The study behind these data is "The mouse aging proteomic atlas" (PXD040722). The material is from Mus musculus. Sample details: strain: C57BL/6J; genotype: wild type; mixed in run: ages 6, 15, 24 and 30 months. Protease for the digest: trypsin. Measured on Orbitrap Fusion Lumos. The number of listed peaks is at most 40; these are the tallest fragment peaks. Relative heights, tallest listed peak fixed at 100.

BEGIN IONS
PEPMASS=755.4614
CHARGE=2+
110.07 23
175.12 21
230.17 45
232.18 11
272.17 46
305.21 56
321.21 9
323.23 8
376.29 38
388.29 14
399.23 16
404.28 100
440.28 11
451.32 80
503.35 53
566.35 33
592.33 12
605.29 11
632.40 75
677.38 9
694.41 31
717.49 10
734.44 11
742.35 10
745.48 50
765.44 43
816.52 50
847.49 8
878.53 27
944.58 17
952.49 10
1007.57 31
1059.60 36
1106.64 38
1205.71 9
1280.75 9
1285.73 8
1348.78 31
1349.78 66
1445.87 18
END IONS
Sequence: [+304.2071]-VVELAQDK[+304.2071] (firm)
Modified residues: a TMTpro tag on the N-terminus and a TMTpro tag on K8
Calculated mass: 1508.9059 Da
Precursor mass error: +1.5 ppm
Bonds covered: 7 of 7
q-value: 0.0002
Precursor neutral mass: 1508.908 Da
Order not fixed by the main ion series: none
Ions assigned: y1 451.32, y2 566.35, y3 694.41, y4 765.44, y5 878.53, y6 1007.57, y7 1106.64, b1 404.28, b2 503.35, b3 632.40, b4 745.48, b5 816.52, b6 944.58, b7 1059.60, y3-NH3 677.38, a1 376.29, a4 717.49, whole tag 305.21